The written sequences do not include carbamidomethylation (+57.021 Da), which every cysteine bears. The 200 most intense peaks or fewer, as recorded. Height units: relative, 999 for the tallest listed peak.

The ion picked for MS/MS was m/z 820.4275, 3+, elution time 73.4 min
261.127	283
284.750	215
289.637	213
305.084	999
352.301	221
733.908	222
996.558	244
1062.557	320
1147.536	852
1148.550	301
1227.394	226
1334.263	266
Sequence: M(+15.99)IIPAIIESQSLPGFVTNENNR, low, 60%
Neutral mass: 2458.261 Da
Peak labels:
- b2, 261.127
- y10, 1147.536

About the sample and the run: The sample analysed here came from Sordaria macrospora. Sample conditions: genotype: wild type; medium: SWG medium. For digestion, trypsin was used. The peptide ions were fragmented by HCD; the mass spectrometer was Q Exactive HF.